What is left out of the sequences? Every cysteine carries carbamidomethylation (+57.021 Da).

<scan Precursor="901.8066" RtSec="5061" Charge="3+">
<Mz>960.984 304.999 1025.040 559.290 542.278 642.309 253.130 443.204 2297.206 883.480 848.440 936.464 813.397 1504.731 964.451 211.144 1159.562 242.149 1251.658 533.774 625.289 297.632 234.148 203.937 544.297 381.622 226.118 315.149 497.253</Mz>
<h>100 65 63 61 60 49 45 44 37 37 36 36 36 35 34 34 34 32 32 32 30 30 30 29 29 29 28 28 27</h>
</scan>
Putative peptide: AGWQVIKPPTPLISDDHPLWMSSK
Conf.: high, 90%
Modified residues: none | Molecular formula: C125H191N31O34S | Mass error: +3.3 ppm | Bond coverage: 8 of 23 | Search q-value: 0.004 | Precursor neutral mass: 2702.398 Da | Order not shown by the fragments: A1-W3, P8-T10, P11-H17, P18-S22, S23-K24
Matched peaks: 234.148 y2 | 315.149 b3 | 443.204 b4 | 542.278 b5 | 813.397 y14^2 | 848.440 y7 | 960.984 y17^2 | 1025.040 y18^2

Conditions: For digestion, trypsin was used. The fragmentation method was HCD, and the measurements were made on Q Exactive HF-X.